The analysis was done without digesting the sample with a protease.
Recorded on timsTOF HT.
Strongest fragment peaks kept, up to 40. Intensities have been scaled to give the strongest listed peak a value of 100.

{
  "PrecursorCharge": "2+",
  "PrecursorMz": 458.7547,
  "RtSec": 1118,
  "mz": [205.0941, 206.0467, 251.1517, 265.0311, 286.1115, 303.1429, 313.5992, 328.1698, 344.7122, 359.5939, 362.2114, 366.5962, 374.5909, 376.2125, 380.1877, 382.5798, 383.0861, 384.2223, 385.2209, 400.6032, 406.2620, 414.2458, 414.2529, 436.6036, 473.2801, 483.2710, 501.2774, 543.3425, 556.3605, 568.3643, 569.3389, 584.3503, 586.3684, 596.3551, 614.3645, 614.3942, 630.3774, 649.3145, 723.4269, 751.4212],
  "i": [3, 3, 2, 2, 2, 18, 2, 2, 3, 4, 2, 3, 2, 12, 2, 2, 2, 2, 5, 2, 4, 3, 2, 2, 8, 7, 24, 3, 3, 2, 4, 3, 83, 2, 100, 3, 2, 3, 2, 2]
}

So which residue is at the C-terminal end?
Phenylalanine (F)

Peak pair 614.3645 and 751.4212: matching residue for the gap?
A gap of 137.0567 fits histidine (H), residue mass 137.0589.

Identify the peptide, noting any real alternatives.
RGVTSLHF
Conf.: 0.95

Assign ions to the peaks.
251.1517 LH internal, 303.1429 y2, 376.2125 b7^2+, 414.2458 b4, 473.2801 a5, 483.2710 b5-H2O, 501.2774 b5, 586.3684 a6, 596.3551 b6-H2O, 614.3645 b6, 723.4269 a7, 751.4212 b7

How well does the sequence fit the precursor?
The theoretical value, m/z 458.7536, yields a relative error of +2.4 ppm.

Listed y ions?
y2.

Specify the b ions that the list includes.
b4, b5, b6 and b7.